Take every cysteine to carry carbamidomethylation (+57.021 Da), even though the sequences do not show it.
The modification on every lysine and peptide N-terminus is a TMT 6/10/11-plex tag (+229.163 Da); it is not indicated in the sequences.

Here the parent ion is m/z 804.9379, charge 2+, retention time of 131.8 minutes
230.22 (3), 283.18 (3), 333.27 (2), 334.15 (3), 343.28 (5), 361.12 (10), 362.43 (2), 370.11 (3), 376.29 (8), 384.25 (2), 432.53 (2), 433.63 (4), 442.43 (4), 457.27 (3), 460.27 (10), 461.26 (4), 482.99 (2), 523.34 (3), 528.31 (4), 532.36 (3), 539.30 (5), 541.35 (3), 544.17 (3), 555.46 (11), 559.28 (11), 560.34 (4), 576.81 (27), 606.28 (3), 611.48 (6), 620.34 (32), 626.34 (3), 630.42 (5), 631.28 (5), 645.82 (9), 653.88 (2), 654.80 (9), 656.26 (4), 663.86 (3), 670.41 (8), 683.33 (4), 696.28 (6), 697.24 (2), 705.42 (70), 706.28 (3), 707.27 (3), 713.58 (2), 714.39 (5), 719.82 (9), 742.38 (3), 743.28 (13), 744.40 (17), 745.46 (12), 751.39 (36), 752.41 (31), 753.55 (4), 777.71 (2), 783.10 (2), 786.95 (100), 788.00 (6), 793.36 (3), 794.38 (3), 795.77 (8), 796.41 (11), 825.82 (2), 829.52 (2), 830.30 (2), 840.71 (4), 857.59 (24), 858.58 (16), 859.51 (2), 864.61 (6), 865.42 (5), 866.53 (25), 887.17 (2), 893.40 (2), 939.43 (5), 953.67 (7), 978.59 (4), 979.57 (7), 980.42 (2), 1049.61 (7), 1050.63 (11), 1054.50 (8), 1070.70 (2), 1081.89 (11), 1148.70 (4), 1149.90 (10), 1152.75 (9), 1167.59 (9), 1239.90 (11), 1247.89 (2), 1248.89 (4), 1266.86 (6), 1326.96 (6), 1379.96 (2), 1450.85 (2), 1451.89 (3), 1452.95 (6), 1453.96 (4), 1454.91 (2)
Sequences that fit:
1) IVIDPVSQASSTY	99%
PTMs: only the fixed ones; Monoisotopic mass: 1607.8609 Da; Error: +0.2 ppm; Share of listed intensity explained: 19%; Cleavages seen: 10 of 12; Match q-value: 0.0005; Precursor neutral mass: 1607.861 Da; Termini: one end was not made by the enzyme; Order taken from the database: P5-V6, T12-Y13
Fragment ions:
283.18	y2
343.28	b1
370.11	y3
442.43	b2
457.27	y4
528.31	y5
555.46	b3
656.26	y6
670.41	b4
743.28	y7
795.77	parent-H2O 2+
866.53	b6
939.43	y9
953.67	b7
1054.50	y10
1081.89	b8
1152.75	b9
1167.59	y11
1239.90	b10
1326.96	b11

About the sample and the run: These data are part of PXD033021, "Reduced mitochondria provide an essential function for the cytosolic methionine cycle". The material is from Paratrimastix pyriformis. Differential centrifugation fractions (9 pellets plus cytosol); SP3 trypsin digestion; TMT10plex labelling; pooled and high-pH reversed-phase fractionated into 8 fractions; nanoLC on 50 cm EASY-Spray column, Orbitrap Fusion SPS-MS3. Cleaved with trypsin. The spectra come from Orbitrap Fusion, and fragmentation was by CID. Low-resolution MS/MS; allow 0.5 m/z on fragment masses.